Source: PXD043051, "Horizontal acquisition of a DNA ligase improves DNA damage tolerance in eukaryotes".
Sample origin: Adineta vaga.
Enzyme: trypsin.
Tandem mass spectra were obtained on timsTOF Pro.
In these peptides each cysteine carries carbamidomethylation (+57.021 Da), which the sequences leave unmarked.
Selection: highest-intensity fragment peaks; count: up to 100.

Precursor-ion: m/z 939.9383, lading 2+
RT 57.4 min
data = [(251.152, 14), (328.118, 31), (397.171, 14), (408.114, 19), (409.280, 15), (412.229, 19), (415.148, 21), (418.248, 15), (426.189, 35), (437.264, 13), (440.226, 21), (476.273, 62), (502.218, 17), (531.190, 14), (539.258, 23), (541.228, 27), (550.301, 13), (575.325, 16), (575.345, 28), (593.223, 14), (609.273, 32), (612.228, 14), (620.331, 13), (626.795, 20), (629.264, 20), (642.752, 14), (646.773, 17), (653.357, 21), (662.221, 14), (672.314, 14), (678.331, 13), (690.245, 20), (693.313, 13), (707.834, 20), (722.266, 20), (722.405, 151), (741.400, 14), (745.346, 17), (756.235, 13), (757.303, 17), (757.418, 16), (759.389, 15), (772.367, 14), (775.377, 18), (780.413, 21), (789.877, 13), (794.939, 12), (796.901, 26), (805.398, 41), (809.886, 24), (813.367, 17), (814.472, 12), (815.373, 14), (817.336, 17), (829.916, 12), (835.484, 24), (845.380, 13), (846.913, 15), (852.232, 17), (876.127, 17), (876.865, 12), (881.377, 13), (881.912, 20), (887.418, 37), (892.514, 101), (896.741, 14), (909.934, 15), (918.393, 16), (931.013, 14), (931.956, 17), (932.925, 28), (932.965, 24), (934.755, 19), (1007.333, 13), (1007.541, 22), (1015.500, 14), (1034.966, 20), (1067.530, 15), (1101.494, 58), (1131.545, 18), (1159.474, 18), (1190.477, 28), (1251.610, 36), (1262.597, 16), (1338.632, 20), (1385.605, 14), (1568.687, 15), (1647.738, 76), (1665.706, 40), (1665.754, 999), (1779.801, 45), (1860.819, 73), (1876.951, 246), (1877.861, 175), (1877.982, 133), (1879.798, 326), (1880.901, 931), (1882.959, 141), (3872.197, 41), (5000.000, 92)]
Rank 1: VNPDDSEDDGIFVTEVK [high, 99%]
Mods: none; Formula: C80H123N19O33; Residues whose order the peaks leave open: T14-K17
Identified fragments: 476.273 (y4+), 575.345 (y5+), 722.405 (y6+), 835.484 (y7+), 892.514 (y8+), 1007.541 (y9+), 1251.610 (y11+), 1338.632 (y12+), 1568.687 (y14+), 1665.754 (y15+), 1779.801 (y16+), 541.228 (b5+), 757.303 (b7+), 1647.738 (y15-H2O+), 881.377 (y16-H2O++), 1385.605 (b13-H2O+), 415.148 (int. PDDS)